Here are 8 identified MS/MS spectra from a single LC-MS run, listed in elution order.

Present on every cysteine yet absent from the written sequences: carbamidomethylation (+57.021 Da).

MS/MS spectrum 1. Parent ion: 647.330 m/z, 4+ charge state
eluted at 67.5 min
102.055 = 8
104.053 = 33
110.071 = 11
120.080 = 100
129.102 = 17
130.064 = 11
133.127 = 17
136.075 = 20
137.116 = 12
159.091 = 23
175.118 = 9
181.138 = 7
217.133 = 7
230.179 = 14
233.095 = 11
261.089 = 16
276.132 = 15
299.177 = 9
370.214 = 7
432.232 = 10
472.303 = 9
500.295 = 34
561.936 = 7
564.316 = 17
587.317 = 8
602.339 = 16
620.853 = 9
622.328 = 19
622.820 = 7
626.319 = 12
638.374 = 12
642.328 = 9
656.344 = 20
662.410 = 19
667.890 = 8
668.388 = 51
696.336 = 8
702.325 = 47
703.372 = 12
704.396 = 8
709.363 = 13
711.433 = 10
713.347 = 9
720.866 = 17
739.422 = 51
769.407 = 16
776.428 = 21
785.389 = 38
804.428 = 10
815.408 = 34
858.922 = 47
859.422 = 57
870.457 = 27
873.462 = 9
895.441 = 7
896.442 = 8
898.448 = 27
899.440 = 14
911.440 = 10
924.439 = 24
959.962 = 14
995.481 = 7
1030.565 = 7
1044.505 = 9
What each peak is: 175.12: y1+ +R, 432.23: y3+ +AW, 602.34: y5+ +GI, 804.43: y7+ +TT, 656.34: y11++, 720.87: y12++ +E, 785.39: y13++ +E, 858.92: y14++ +F, 924.44: y15++ +M, 959.96: y16++ +A, 995.48: y17++ +A, 696.34: y18+++ +P, 500.30: b4+, 299.18: b5++ +P, 668.39: b6+ +A, 739.42: b7+ +A, 370.21: b7++, 870.46: b8+ +M, 561.94: b14+++, 472.30: a4+, 102.06: immonium E, 104.05: immonium M, 110.07: immonium H, 120.08: immonium F, 159.09: immonium W, 859.42: y14++ iso1
Candidate peptides:
1) RPFVPAAMFEEHRDVTTGIAWR: almost certain
Explained intensity: 55%
Residues whose order the peaks leave open: R1-V4, H12-D14, G18-I19, A20-W21

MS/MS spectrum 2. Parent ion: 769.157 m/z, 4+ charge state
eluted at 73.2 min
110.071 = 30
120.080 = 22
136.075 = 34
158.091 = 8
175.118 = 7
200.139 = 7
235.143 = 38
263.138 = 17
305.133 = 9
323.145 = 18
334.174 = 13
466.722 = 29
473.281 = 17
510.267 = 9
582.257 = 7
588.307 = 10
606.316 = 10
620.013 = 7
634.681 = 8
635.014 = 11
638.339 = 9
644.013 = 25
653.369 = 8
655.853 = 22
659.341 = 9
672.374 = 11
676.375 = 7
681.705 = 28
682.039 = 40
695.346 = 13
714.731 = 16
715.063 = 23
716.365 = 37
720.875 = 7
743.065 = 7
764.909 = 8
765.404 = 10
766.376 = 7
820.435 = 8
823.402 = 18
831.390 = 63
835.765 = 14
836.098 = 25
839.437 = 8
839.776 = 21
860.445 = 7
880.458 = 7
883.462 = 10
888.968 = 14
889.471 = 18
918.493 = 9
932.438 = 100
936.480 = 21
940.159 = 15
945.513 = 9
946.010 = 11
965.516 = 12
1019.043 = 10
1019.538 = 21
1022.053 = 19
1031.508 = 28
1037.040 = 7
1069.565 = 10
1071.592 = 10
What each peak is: 175.12: y1+ +R, 473.28: y4+ +NAL, 588.31: y5+ +D, 659.34: y6+ +A, 716.37: y7+ +G, 831.39: y8+ +N[+0.9840], 932.44: y9+ +T, 466.72: y9++, 1031.51: y10+ +V, 820.44: y15++, 888.97: y16++ +H, 945.51: y17++ +L, 1019.04: y18++ +F, 1069.57: y19++ +T, 323.15: b3+ +NAH, 582.26: b6+ +STA, 695.35: b7+ +I, 766.38: b8+ +A, 823.40: b9+ +G, 936.48: b10+ +L, 860.45: b16++, 606.32: b17+++ +P, 965.52: b18++ +L, 644.01: b18+++, 1022.05: b19++ +L, 681.71: b19+++, 1071.59: b20++ +V, 714.73: b20+++, 880.46: y16-NH3++, 305.13: b3-H2O+, 510.27: b11-H2O++, 158.09: a2+, 764.91: parent-NH3++++, 110.07: immonium H, 120.08: immonium F, 682.04: b19+++ iso1, 715.06: b20+++ iso1, 889.47: y16++ iso1, 946.01: y17++ iso1, 1019.54: y18++ iso1
Candidate peptides:
1) NAHSTAIAGLTFLHREPLLVTN[+0.9840]GADNALR: almost certain
Explained intensity: 70%
Residues whose order the peaks leave open: N1-H3, S4-A6, R15-E16, N26-L28

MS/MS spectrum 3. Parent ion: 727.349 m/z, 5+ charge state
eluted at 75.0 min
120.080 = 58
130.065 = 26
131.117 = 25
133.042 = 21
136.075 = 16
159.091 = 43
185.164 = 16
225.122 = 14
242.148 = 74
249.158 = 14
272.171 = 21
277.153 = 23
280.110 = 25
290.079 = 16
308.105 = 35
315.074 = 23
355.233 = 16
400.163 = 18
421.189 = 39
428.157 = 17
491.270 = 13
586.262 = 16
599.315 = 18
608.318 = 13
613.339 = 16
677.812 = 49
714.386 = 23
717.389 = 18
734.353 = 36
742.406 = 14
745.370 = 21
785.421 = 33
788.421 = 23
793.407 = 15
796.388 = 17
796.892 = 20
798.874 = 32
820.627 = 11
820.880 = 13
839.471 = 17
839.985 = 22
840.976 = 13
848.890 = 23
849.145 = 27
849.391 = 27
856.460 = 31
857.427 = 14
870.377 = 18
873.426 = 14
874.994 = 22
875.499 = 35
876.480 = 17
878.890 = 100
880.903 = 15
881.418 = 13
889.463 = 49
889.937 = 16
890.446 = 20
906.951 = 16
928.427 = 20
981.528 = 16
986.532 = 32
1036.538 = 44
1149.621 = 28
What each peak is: 745.37: y6+, 873.43: y7+ +Q, 677.81: y11++, 734.35: y12++ +L, 798.87: y13++ +E, 878.89: y14++ +C, 586.26: y14+++, 928.43: y15++ +V, 242.15: b2+ +LQ, 355.23: b3+ +I, 870.38: y14-NH3++, 225.12: b2-NH3+, 421.19: internal IFC, 120.08: immonium F, 133.04: immonium C(cam), 159.09: immonium W
Candidate peptides:
1) LQIFCKEDGKVICWVCELSQEHQGHQTFR: highly likely
Explained intensity: 36%
Residues whose order the peaks leave open: L1-Q2, F4-W14, S19-H22, G24-R29

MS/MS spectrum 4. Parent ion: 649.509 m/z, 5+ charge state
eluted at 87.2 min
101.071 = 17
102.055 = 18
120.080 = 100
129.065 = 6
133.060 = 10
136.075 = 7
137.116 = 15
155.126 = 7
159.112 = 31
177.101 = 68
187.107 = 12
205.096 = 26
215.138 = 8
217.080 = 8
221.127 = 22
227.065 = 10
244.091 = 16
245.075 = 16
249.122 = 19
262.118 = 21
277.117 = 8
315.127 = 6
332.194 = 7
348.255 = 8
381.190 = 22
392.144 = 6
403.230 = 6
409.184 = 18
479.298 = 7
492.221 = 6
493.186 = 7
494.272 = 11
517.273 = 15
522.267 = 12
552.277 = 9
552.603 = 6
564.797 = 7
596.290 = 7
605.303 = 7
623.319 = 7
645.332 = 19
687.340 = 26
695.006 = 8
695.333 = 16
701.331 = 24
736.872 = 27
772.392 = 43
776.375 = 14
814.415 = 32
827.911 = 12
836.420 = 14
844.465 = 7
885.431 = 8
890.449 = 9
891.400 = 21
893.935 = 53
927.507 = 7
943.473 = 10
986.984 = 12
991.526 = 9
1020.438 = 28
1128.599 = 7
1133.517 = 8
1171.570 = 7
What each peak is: 991.53: y8+, 564.80: y9++ +H, 687.34: y11++ +NM, 736.87: y12++ +V, 772.39: y13++ +A, 836.42: y14++ +Q, 893.94: y15++ +D, 596.29: y15+++, 943.47: y16++ +V, 986.98: y17++ +S, 205.10: b2+ +GF, 262.12: b3+ +G, 409.18: b4+ +F, 522.27: b5+ +I, 623.32: b6+ +T, 827.91: y14-NH3++, 885.43: y15-NH3++, 605.30: b6-H2O+, 177.10: a2+, 101.07: immonium Q, 102.06: immonium E, 120.08: immonium F
Candidate peptides:
1) GFGFITFEDEQSVDQAVNMHFHDIM[+15.9949]GKK: highly likely
Explained intensity: 50%
Residues whose order the peaks leave open: G1-F2, F7-Q11, N18-M19, F21-K28

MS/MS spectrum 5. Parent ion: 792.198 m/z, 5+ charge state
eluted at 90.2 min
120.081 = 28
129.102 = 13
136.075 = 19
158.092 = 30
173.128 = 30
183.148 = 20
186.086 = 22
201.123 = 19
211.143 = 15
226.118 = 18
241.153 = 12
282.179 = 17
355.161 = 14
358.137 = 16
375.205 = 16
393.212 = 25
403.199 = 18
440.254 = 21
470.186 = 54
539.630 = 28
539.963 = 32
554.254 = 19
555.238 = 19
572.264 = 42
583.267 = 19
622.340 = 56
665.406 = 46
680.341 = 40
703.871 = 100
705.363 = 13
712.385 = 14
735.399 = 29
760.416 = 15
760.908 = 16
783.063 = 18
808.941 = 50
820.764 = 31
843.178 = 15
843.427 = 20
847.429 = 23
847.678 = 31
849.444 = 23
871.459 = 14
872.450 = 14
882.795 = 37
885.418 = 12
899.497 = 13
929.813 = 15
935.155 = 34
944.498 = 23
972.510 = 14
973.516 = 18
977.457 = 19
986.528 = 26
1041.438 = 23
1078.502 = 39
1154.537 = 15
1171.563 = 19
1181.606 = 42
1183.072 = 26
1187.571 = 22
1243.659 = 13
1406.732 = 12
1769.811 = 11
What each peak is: 440.25: y4+, 665.41: y6+ +PK, 899.50: y8+ +SF, 986.53: y9+ +S, 1243.66: y12+ +GSL, 622.34: y12++, 1406.73: y13+ +Y, 703.87: y13++, 760.42: y14++ +L, 808.94: y15++ +P, 539.63: y15+++, 935.16: y25+++, 186.09: b2+ +NA, 358.14: b4+ +GD, 572.26: b6+ +TL, 1041.44: b10+, 1154.54: b11+ +L, 554.25: b6-H2O+, 555.24: b6-NH3+, 158.09: a2+, 173.13: internal SL-CO, 183.15: internal LP-CO, 201.12: internal SL, 211.14: internal LP, 226.12: internal PQ, 355.16: internal PQE, 470.19: internal PQED, 583.27: internal PQEDL, 120.08: immonium F, 136.08: immonium Y, 539.96: y15+++ iso1
Candidate peptides:
1) NAGDTLPQEDLPLTKPEMFENPLYGSLSSFPKPAPR: highly likely
Explained intensity: 55%
Residues whose order the peaks leave open: N1-A2, G3-D4, T5-L6, P7-D10, P12-N21, G25-L27, S29-F30, P31-K32, P33-R36

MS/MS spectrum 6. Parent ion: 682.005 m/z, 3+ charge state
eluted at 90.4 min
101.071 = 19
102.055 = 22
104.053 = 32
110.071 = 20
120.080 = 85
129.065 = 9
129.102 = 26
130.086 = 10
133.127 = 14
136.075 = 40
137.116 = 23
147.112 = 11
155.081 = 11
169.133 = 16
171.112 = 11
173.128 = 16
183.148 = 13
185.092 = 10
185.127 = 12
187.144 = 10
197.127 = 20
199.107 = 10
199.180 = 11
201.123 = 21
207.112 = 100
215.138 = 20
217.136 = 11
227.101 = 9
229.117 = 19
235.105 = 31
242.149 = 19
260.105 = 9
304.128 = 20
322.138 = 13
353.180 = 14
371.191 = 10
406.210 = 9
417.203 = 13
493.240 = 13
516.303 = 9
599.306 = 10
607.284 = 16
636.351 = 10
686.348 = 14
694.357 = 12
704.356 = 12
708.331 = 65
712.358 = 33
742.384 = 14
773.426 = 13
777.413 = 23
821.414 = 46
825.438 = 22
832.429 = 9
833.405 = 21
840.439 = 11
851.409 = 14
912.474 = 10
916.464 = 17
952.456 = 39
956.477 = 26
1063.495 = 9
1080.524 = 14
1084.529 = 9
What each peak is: 147.11: y1+ +K, 406.21: y3+ +CV, 493.24: y4+ +S, 607.28: y5+ +N, 708.33: y6+ +T, 821.41: y7+ +L, 952.46: y8+ +M, 235.11: b2+ +SF, 322.14: b3+ +S, 851.41: b8+, 129.10: y1-H2O+, 130.09: y1-NH3+, 1063.50: y9-NH3+, 304.13: b3-H2O+, 704.36: b7-H2O+, 833.41: b8-H2O+, 207.11: a2+, 173.13: internal SL-CO, 187.14: internal LT-CO, 197.13: internal LT-H2O, 201.12: internal SL, 215.14: internal LT, 229.12: internal VE, 242.15: internal LQ, 260.11: internal QM, 353.18: internal ELQ-H2O, 371.19: internal ELQ, 101.07: immonium Q, 102.06: immonium E, 104.05: immonium M, 120.08: immonium F
Candidate peptides:
1) SFSLTSVELQMLTNSCVK: almost certain
Explained intensity: 61%
Residues whose order the peaks leave open: S1-F2, L4-E8, L9-Q10, C16-V17

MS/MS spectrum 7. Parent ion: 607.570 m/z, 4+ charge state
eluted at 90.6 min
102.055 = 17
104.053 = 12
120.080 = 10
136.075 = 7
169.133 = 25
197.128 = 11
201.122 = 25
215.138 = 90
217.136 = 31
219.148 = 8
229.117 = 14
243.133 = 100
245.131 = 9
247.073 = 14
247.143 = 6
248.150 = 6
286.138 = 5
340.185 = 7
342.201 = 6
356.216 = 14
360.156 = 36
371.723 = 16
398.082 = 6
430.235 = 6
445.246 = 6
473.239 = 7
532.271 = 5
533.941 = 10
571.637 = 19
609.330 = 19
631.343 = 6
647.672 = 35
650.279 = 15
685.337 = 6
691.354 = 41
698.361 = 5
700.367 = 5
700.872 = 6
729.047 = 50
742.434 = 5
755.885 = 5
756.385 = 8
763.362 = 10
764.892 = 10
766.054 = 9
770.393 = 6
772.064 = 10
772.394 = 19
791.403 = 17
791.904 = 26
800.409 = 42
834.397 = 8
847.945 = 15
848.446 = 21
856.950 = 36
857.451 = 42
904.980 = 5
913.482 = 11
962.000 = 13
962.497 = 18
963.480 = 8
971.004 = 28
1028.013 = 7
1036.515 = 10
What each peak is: 430.24: y4+, 742.43: y6+ +RR, 371.72: y6++, 248.15: y6+++, 700.37: y12++, 764.89: y13++ +E, 800.41: y14++ +A, 533.94: y14+++, 856.95: y15++ +I, 571.64: y15+++, 913.48: y16++ +I, 609.33: y16+++, 971.00: y17++ +D, 647.67: y17+++, 1036.52: y18++ +M, 691.35: y18+++, 729.05: y19+++ +L, 772.06: y20+++ +E, 243.13: b2+ +LE, 356.22: b3+ +L, 1028.01: b18++, 755.89: y13-H2O++, 756.39: y13-NH3++, 791.40: y14-H2O++, 791.90: y14-NH3++, 847.95: y15-H2O++, 848.45: y15-NH3++, 904.98: y16-NH3++, 962.00: y17-H2O++, 962.50: y17-NH3++, 215.14: a2+, 201.12: internal LS, 217.14: internal LM-CO, 229.12: internal DI, 245.13: internal LM, 247.07: internal MD, 342.20: internal DII, 360.16: internal LMD, 473.24: internal LMDI, 102.06: immonium E, 104.05: immonium M, 700.87: y12++ iso1, 772.39: y20+++ iso1, 857.45: y15++ iso1
Candidate peptides:
1) LELMDIIAENVLSEDRRGPTR: almost certain
Explained intensity: 85%
Residues whose order the peaks leave open: N10-D15, P19-R21

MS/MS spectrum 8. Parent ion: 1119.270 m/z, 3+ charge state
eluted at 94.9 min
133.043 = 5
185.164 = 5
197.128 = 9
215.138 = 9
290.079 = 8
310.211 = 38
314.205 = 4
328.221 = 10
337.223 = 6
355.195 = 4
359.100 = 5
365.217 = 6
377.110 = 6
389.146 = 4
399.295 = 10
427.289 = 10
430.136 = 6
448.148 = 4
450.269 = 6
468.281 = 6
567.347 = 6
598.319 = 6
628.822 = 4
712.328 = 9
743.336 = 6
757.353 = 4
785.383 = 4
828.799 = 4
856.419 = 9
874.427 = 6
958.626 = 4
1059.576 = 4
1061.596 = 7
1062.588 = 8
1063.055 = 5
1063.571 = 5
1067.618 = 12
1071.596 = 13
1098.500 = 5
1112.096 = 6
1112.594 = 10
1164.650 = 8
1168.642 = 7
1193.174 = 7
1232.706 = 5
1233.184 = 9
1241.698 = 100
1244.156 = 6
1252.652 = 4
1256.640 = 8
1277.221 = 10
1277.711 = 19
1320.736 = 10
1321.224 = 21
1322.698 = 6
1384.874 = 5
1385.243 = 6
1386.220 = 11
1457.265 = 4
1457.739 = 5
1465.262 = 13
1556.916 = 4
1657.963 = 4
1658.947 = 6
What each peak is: 958.63: y8+, 1384.87: y12+, 1556.92: y14+ +GD, 1657.96: y15+ +T, 1059.58: y19++, 1164.65: y21++ +PI, 1193.17: y22++ +G, 1241.70: y23++ +P, 1277.22: y24++ +A, 1320.74: y25++ +S, 1385.24: y26++ +E, 1465.26: y27++ +C, 215.14: b2+ +LT, 328.22: b3+ +L, 427.29: b4+ +V, 874.43: b8+, 1233.18: y23-NH3++, 197.13: b2-H2O+, 310.21: b3-H2O+, 785.38: b7-H2O+, 856.42: b8-H2O+, 399.30: a4+, 290.08: internal CE, 314.21: internal TLV, 359.10: internal CES-H2O, 365.22: internal PGPI, 377.11: internal CES, 389.15: internal VCE, 448.15: internal CESA, 133.04: immonium C(cam)
Candidate peptides:
1) LTLVCESAPGPITMDLTGDLEALKKETIVLK: highly likely
Explained intensity: 57%
Residues whose order the peaks leave open: L1-T2, P11-I12, T13-L16, G18-D19, L20-L23, K24-K31

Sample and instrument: Source species: Homo sapiens. Sample details: extract: whole proteome; method: triplex SILAC (light/medium/heavy), basic reversed-phase fractionation, Q Exactive; silac mix: light lenalidomide 1 uM, medium lenalidomide 10 uM, heavy DMSO; fraction: 21. The proteins underwent trypsin digestion. Ions fragmented via HCD.